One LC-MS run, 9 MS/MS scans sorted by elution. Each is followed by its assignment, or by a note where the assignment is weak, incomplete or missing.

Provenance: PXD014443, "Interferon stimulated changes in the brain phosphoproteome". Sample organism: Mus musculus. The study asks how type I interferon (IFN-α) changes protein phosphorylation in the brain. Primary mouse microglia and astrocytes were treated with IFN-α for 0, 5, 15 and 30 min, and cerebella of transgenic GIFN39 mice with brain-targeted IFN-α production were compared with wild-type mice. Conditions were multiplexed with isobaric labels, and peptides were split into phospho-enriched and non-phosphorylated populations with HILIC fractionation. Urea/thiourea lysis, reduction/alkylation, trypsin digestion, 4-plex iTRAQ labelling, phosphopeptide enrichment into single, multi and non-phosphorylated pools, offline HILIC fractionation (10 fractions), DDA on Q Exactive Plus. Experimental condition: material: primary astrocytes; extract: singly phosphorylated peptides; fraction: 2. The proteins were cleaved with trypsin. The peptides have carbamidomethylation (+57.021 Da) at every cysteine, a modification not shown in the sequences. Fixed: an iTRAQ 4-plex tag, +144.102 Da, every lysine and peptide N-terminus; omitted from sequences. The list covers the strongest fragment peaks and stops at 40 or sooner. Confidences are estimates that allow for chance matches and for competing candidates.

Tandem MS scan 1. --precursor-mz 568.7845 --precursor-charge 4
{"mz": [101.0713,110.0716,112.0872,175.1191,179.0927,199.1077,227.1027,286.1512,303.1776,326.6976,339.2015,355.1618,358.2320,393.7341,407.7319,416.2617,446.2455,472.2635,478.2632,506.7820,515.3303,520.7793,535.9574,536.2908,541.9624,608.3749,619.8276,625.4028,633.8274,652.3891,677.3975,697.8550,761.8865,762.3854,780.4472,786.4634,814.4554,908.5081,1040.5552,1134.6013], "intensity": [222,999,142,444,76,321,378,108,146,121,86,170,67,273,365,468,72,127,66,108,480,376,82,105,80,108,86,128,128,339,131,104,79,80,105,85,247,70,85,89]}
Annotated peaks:
ion	m/z
imm H	110.0716
y4	515.3303
y3	416.2617
y1	175.1191
internal PE	227.1027
b8-H3PO4++	520.7793
b6-H3PO4++	407.7319
y5	652.3891
internal PE-CO	199.1077
b6-H3PO4	814.4554
imm Q	101.0713
internal PEQ	355.1618
y2	303.1776
imm R-NH3	112.0872
b5-H3PO4	677.3975
b10-H3PO4++	633.8274
y5++	326.6976
b4	608.3749
y2-NH3	286.1512
y6	780.4472
b11-H3PO4++	697.8550
y9	1134.6013
b5-H3PO4++	339.2015
b8-H3PO4	1040.5552
b12-H3PO4++ 13C	762.3854
b12-H3PO4++	761.8865
y7-NH3++	446.2455
y7	908.5081
b2	358.2320
b3-NH3	478.2632
Candidate: GRHLS[Phospho]HPEPEQQHVIQR
Confidence in the match: firm
Chemical formula: C91[13C]3H151N33[15N]O30P | Mass error: -2.4 ppm | Organism: Mus musculus

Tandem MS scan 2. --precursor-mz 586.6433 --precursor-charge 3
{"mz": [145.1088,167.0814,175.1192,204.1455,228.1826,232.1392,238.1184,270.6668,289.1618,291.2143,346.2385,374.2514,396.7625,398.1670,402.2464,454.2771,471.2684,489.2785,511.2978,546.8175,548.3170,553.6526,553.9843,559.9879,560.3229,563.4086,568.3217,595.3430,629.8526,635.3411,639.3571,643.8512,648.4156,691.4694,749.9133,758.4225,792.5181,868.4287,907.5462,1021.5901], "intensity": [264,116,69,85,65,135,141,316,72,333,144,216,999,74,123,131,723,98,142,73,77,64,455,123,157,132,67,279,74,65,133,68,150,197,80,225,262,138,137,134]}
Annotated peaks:
ion	m/z
y5++	396.7625
b4-H3PO4	471.2684
prec-H3PO4+++	553.9843
y1	291.2143
y9++	595.3430
cleaved tag	145.1088
y5	792.5181
a3	374.2514
y4	691.4694
y4++	346.2385
y7++	511.2978
b8-H3PO4	868.4287
y6	907.5462
b1	232.1392
y7	1021.5901
b6-H3PO4	639.3571
y2	563.4086
y6++	454.2771
b3	402.2464
a1	204.1455
y10-H3PO4++	629.8526
internal PAND	398.1670
y8++	546.8175
b2	289.1618
b5-H3PO4	568.3217
Candidate: SGLS[Phospho]PANDTGAKK
Confidence in the match: firm
Chemical formula: C63[13C]9H125N19[15N]3O26P | Mass error: -0.3 ppm | Organism: Mus musculus

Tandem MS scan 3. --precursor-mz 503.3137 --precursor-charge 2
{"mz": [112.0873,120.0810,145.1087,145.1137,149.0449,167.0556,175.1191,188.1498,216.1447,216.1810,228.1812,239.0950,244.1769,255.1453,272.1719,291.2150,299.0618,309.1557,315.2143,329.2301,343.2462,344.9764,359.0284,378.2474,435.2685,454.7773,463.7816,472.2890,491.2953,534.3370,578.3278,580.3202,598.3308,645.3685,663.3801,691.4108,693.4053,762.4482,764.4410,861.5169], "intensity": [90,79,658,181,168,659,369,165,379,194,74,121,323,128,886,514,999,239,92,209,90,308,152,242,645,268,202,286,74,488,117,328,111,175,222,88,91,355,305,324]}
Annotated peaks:
ion	m/z
cleaved tag	145.1087
y3	435.2685
y1	291.2150
y4	534.3370
y6	762.4482
b1	244.1769
b3	472.2890
y2	378.2474
y5	663.3801
a1	216.1810
y5-H2O	645.3685
b2	343.2462
Candidate: VVEVGSK
Confidence in the match: firm
Chemical formula: C39[13C]6H80N10[15N]2O13 | Mass error: +1.9 ppm | Organism: Mus musculus

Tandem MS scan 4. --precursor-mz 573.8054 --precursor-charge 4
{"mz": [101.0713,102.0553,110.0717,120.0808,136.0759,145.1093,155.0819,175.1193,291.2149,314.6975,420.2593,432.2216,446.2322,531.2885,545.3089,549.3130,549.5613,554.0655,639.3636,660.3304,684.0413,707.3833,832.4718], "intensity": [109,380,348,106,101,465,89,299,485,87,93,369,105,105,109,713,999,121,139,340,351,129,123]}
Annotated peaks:
ion	m/z
prec-H3PO4++++ 13C	549.5613
prec-H3PO4++++	549.3130
y1	291.2149
cleaved tag	145.1093
imm E	102.0553
b3	432.2216
b5	660.3304
y5-H3PO4	707.3833
y12-H3PO4++	832.4718
imm Q	101.0713
imm F	120.0808
b4	531.2885
y2	420.2593
Candidate: SAEVELQSKRAS[Phospho]FAEK
Confidence in the match: tentative
Runners-up: SAEVELQS[Phospho]KRASFAEK (tentative)
Organism: Mus musculus

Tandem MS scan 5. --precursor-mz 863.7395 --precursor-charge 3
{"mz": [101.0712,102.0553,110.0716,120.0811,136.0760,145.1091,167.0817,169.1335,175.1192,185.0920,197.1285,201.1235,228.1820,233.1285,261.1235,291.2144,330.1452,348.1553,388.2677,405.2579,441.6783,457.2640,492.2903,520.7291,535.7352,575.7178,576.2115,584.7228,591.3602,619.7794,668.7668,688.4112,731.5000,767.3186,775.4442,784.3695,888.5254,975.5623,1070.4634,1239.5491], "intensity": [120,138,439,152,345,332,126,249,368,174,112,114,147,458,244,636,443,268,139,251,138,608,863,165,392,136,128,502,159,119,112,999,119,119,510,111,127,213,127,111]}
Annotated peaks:
ion	m/z
y5	688.4112
y3	492.2903
y1	291.2144
b3-H3PO4	457.2640
y6	775.4442
b9++	584.7228
internal PY-CO	233.1285
internal SPY-H2O	330.1452
b9-H3PO4++	535.7352
imm Y	136.0760
cleaved tag	145.1091
internal SPY	348.1553
y2	405.2579
internal PV-CO	169.1335
internal PY	261.1235
y8	975.5623
internal SP	185.0920
y4	591.3602
b6++	441.6783
b9-H2O++	575.7178
b9-NH3++	576.2115
y7	888.5254
b9-H3PO4	1070.4634
internal SP-H2O	167.0817
b5	767.3186
internal SL	201.1235
internal PV	197.1285
b11-H2O++	668.7668
b6-H3PO4	784.3695
Candidate: RSS[Phospho]PDDGNDVSPYSLSPVSNK
Confidence in the match: fair
Runners-up: RS[Phospho]SPDDGNDVSPYSLSPVSNK (speculative)
Organism: Mus musculus

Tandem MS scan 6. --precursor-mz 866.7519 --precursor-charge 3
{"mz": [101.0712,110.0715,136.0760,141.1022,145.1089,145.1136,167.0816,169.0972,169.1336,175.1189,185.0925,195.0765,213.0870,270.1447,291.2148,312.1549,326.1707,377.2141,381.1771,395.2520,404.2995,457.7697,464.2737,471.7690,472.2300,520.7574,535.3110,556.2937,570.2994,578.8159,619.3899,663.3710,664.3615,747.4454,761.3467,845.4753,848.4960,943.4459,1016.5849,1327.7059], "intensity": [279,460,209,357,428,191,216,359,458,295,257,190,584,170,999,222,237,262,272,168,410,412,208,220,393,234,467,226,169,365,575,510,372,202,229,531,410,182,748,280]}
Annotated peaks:
ion	m/z
y1	291.2148
y8	1016.5849
y4	619.3899
b5-H3PO4	663.3710
b4-H3PO4	535.3110
imm H	110.0715
cleaved tag	145.1089
y6	848.4960
y2	404.2995
b7-H3PO4++	472.2300
internal PA	169.0972
internal PA-CO	141.1022
imm Q	101.0712
b5++	381.1771
b8-H3PO4++	520.7574
b5	761.3467
internal PVD	312.1549
b3-H3PO4	464.2737
y5	747.4454
b7-H3PO4	943.4459
internal TPA	270.1447
b2	395.2520
Candidate: LHS[Phospho]AQLS[Phospho]PVDETPATQSQLK
Confidence in the match: firm
Chemical formula: C100[13C]6H178N28[15N]2O41P2 | Mass error: -1.7 ppm | Organism: Mus musculus

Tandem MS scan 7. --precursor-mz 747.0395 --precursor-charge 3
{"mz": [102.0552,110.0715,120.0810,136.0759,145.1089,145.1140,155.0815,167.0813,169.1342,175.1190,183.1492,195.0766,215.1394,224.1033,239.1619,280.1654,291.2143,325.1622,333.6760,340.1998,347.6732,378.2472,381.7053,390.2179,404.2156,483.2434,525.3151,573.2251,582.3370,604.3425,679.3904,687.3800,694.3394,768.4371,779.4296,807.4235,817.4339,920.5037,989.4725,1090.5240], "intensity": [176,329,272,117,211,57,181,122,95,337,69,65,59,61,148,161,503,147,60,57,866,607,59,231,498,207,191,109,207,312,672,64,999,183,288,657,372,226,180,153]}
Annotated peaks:
ion	m/z
b6	694.3394
b6++	347.6732
y5	679.3904
b7	807.4235
y2	378.2472
y1	291.2143
b7++	404.2156
imm H	110.0715
a7	779.4296
imm F	120.0810
b8	920.5037
cleaved tag	145.1089
y4	582.3370
b4	483.2434
y3	525.3151
internal GP	155.0815
internal LT	215.1394
y5++	340.1998
Candidate: HGSGPNIILTGDSS[Phospho]PGFSK
Confidence in the match: tentative
Runners-up: HGSGPNIILTGDS[Phospho]SPGFSK (speculative); HGSGPNIILT[Phospho]GDSSPGFSK (speculative)
Organism: Mus musculus

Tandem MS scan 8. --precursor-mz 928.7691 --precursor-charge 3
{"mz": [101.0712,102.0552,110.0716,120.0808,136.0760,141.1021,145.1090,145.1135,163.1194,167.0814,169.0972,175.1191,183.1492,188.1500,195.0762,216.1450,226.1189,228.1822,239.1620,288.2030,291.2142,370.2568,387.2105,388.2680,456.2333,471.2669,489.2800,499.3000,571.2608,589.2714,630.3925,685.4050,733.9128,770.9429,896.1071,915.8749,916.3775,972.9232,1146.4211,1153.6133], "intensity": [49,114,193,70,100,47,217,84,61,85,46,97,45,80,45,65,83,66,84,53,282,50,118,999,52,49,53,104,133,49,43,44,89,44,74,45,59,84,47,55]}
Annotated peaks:
ion	m/z
y2	388.2680
y1	291.2142
cleaved tag	145.1090
b5-H2O	571.2608
b3	387.2105
imm E	102.0552
y3-H2O	499.3000
a1	188.1500
prec-H3PO4+++	896.1071
b1	216.1450
b8-H3PO4	916.3775
b4-H2O	456.2333
y2-H2O	370.2568
b5	589.2714
b10-H3PO4	1146.4211
b16-H3PO4++	915.8749
y12++	770.9429
y4	630.3925
Candidate: AGNSDS[Phospho]EEDDANERVDLILEPK
Confidence in the match: fair
Runners-up: AGNS[Phospho]DSEEDDANERVDLILEPK (speculative)
Organism: Mus musculus

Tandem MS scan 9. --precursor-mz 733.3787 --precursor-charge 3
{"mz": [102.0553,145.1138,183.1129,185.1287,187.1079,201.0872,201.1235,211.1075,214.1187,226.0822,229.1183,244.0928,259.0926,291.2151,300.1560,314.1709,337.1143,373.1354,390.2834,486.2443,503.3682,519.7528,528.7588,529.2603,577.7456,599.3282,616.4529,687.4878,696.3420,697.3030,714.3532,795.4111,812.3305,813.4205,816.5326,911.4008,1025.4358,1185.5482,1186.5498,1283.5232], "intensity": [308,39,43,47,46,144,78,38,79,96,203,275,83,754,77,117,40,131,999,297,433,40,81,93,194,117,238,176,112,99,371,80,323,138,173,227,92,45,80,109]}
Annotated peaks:
ion	m/z
y2	390.2834
y1	291.2151
y3	503.3682
b6-H3PO4	714.3532
b6	812.3305
imm E	102.0553
b4-H3PO4	486.2443
internal NE	244.0928
y4	616.4529
b7	911.4008
internal LD	229.1183
y5	687.4878
y6	816.5326
internal EA	201.0872
b7-H3PO4	813.4205
internal NEE	373.1354
b5-H3PO4	599.3282
internal EAL	314.1709
b10	1283.5232
b5	697.3030
internal NE-H2O	226.0822
b8	1025.4358
internal EE	259.0926
internal VN	214.1187
internal LD-CO	201.1235
internal VEA	300.1560
internal AL	185.1287
b10-H3PO4	1185.5482
Candidate: GSS[Phospho]QLDVNEEVEALIVK
Confidence in the match: fair
Runners-up: GS[Phospho]SQLDVNEEVEALIVK (speculative)
Organism: Mus musculus